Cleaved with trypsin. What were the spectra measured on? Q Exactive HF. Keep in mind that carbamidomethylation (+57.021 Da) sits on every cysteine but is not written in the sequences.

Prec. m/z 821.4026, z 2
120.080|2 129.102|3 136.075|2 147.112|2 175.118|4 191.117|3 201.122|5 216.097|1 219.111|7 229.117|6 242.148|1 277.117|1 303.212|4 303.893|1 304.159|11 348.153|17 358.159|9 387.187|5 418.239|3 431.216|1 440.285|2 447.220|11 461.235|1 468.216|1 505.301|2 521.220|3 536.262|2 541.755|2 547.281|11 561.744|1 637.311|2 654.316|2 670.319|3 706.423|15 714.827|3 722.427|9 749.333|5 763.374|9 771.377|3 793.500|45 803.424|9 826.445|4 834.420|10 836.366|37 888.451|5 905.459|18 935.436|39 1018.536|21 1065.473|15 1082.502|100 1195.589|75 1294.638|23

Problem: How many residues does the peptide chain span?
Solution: Residues: 14.

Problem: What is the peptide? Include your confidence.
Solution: AFEVIFVSSDKDER [0.99]

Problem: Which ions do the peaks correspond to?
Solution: y9 (1082.502), y10 (1195.589), y8 (935.436), y7 (836.366), b3 (348.153), y9-NH3 (1065.473), y2 (304.159), y4 (547.281), b4 (447.220), b2 (219.111), EV internal (229.117), y6 (749.333), EV-CO internal (201.122), y1 (175.118), a2 (191.117), y9(2+) (541.755), imm. F (120.080), FE internal (277.117)

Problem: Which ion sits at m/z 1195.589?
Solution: Peak m/z 1195.589 -> y10: the last 10 residues (IFVSSDKDER), charge 1+.